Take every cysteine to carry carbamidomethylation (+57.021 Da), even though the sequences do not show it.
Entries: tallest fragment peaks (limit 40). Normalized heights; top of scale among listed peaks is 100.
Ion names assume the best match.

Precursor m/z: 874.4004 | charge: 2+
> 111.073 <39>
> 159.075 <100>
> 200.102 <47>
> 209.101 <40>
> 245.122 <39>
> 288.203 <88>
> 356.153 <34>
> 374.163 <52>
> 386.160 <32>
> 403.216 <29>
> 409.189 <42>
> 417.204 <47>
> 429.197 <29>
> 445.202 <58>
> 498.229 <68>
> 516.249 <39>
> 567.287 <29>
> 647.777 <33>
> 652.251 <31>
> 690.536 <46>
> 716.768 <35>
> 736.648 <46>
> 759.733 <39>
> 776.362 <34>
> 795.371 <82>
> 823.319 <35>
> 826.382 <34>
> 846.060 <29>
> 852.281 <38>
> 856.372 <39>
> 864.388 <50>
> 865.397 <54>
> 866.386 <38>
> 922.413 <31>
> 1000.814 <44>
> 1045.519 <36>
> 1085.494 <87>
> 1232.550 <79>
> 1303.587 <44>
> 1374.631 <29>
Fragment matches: 159.075 = b2, 200.102 = internal QA, 288.203 = y2, 356.153 = b4-H2O, 374.163 = b4, 445.202 = b5, 498.229 = b6-H2O, 516.249 = b6, 795.371 = y13²⁺, 826.382 = b8, 865.397 = parent-H2O²⁺, 922.413 = y7, 1085.494 = y8, 1232.550 = y9, 1303.587 = y10, 1374.631 = y11
Likeliest peptide: SASQAAFYNFEEDLR [99%]
Calculated monoisotopic mass: 1746.7849 Da | Mass error: +0.8 ppm | From protein: Leucine--tRNA ligase (leuS, I3R1P3) | Residues: 732-746 | Observed mass: 1746.786 Da | Stretches of unproven order: S1-A2, S3-Q4, N9-D13, L14-R15

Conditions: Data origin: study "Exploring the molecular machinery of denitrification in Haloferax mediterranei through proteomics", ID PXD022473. Source organism: Haloferax mediterranei ATCC 33500. Experimental condition: strain: R-4 (ATCC 33500); material: membrane fraction (detergent micelles); genotype: wild type; treatment: anaerobic with 50 mM nitrate (denitrifying); time: 6 days anaerobic incubation; medium: 20% salt water with 0.5% yeast extract; extract: Triton X-100 solubilised membrane proteins; method: reversed-phase peptide LC, positive ESI QTOF, Auto MS/MS. Peptides were produced with trypsin as the protease. Fragmented using CID.